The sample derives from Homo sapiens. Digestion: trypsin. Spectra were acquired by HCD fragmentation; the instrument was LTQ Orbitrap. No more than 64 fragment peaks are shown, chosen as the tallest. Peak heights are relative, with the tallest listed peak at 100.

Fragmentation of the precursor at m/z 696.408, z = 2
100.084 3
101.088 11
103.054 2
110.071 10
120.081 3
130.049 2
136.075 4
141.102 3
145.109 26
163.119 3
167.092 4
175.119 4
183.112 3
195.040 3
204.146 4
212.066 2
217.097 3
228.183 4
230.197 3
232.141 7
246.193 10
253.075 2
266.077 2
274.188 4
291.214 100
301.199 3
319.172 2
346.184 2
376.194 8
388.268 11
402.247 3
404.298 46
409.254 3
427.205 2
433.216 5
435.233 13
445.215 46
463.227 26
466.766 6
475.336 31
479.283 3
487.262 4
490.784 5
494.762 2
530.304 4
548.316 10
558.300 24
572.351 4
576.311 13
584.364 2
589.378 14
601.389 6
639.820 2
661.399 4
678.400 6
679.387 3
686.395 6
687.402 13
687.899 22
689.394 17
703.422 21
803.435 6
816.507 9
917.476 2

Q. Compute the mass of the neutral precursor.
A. Multiplying (m/z − 1.00728) by 2 gives a neutral mass of 1390.801 Da.

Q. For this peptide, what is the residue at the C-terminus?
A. Lysine (K)

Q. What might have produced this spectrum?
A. [+144.1021]-SSGSLLNNAIK[+144.1021] - 0.99

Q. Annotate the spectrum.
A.
y1 291.214
y2 404.298
y3 475.336
y4 589.378
y5 703.422
y6 816.507
b1 232.141
b2 319.172
b3 376.194
b4 463.227
b5 576.311
b6 689.394
b7 803.435
b8 917.476
y1-NH3 274.188
y4-NH3 572.351
y5-NH3 686.395
b4-H2O 445.215
b5-H2O 558.300
a1 204.146
a4 435.233
a5 548.316
a6 661.399
precursor-H2O^2 687.402
precursor-NH3^2 687.899
cleaved tag 145.109